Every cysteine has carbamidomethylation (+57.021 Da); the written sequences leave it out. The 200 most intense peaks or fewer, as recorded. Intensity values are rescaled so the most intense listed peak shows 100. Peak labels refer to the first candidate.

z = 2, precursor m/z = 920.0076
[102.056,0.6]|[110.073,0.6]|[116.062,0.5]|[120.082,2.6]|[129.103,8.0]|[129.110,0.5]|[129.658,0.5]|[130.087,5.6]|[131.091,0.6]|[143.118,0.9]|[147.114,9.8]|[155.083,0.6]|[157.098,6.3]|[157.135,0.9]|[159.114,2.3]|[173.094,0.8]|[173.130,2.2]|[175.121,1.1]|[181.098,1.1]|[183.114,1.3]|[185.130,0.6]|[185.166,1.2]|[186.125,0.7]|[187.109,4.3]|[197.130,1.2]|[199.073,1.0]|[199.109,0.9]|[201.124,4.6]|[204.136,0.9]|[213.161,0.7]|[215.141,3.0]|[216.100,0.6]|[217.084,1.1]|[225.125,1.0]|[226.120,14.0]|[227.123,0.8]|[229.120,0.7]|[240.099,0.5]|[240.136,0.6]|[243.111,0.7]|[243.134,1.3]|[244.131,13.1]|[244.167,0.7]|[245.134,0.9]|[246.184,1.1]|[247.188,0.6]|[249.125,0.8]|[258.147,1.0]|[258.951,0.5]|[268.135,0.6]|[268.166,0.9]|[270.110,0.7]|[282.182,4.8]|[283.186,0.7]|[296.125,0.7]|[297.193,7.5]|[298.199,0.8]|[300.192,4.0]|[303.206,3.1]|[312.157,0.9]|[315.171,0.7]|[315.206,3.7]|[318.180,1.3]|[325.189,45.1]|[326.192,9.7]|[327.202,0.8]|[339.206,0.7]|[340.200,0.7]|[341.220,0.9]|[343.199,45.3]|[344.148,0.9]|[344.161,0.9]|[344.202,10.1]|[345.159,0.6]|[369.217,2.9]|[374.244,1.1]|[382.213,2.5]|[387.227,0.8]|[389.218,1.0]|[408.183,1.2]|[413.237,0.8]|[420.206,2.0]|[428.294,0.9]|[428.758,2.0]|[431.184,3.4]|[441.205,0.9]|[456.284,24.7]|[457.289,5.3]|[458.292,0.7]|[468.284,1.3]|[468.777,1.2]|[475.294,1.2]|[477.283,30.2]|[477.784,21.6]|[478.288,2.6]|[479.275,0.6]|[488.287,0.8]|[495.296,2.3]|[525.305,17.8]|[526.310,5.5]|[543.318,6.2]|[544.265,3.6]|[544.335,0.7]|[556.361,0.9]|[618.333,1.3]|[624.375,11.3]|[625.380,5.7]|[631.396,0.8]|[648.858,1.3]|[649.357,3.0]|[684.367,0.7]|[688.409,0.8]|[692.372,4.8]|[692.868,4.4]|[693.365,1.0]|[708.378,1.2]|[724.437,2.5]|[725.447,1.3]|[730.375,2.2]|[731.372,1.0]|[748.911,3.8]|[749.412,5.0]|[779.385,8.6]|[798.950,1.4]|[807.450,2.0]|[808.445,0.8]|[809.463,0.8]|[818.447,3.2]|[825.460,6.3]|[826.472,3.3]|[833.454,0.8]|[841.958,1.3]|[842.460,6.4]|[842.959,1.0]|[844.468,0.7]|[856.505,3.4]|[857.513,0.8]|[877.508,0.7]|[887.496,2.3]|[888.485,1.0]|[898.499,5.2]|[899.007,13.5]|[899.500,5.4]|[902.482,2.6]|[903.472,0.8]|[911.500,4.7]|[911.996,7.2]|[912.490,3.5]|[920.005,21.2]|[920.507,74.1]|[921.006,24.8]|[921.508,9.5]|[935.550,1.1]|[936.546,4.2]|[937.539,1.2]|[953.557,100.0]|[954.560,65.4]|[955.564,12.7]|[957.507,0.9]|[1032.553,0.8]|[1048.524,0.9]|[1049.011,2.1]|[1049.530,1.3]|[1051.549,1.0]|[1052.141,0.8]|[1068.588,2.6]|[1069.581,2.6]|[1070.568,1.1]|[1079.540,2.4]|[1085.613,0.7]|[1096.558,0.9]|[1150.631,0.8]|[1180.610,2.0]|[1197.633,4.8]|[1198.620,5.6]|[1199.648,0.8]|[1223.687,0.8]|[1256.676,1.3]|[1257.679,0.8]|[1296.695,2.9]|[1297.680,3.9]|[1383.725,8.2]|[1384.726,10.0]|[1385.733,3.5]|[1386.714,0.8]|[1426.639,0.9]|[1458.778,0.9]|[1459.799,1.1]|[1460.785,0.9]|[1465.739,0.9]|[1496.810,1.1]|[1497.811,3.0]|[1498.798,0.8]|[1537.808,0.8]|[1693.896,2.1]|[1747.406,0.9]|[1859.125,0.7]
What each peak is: 102.06 is imm. E; 129.10 is a1; 130.09 is y1-NH3; 131.09 is y1-NH3 iso1; 147.11 is y1; 155.08 is internal-TA-H2O; 157.10 is b1; 159.11 is internal-SV-CO; 173.09 is internal-TA; 173.13 is internal-IS-CO; 183.11 is internal-IS-H2O; 185.17 is internal-VI-CO; 187.11 is internal-SV; 201.12 is internal-IS; 213.16 is internal-VI; 226.12 is b2-H2O; 227.12 is b2-H2O iso1; 229.12 is internal-VE; 244.13 is b2; 245.13 is b2 iso1; 246.18 is y2; 282.18 is internal-SVI-H2O; 283.19 is internal-SVI-H2O iso1; 300.19 is internal-SVI; 303.21 is y3; 315.21 is a3; 325.19 is b3-H2O; 326.19 is b3-H2O iso1; 343.20 is b3; 344.15 is internal-VED; 344.20 is b3 iso1; 374.24 is y4; 387.23 is internal-SVIS; 428.76 is y8^2+; 456.28 is b4; 457.29 is b4 iso1; 458.29 is b4 iso2; 468.28 is y9-H2O^2+; 468.78 is y9-NH3^2+; 475.29 is y5; 477.28 is y9^2+; 477.78 is y9^2+ iso1; 478.29 is y9^2+ iso2; 479.28 is internal-PPQR; 525.31 is b5-H2O; 526.31 is b5-H2O iso1; 543.32 is b5; 624.38 is b6-H2O; 625.38 is b6-H2O iso1; 631.40 is y6; 648.86 is y12^2+; 692.37 is y13^2+; 692.87 is y13^2+ iso1; 693.37 is y13^2+ iso2; 748.91 is y14^2+; 749.41 is y14^2+ iso1; 833.45 is y16-NH3^2+; 841.96 is y16^2+; 856.51 is y8; 857.51 is y8 iso1; 911.50 is p-NH3^2+; 912.00 is p-NH3^2+ iso1; 912.49 is p-NH3^2+ iso2; 920.01 is p^2+; 935.55 is y9-H2O; 936.55 is y9-NH3; 953.56 is y9; 954.56 is y9 iso1; 955.56 is y9 iso2; 1051.55 is y10-NH3; 1068.59 is y10; 1180.61 is y11-NH3; 1197.63 is y11; 1296.70 is y12; 1383.73 is y13; 1384.73 is y13 iso1; 1385.73 is y13 iso2; 1496.81 is y14
Suggested sequence: [Carbamyl]-LSVISVEDPPQRTAGVK (prob. 0.99)
Monoisotopic mass: 1837.9898 Da
Mass error: +5.9 ppm
Bonds covered: 15 of 16
Precursor neutral mass: 1838.001 Da

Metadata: The specimen is from Homo sapiens. Conditions of this sample: method: Q Exactive, LC-MS/MS. The digest was prepared with trypsin. Spectra were acquired by HCD fragmentation.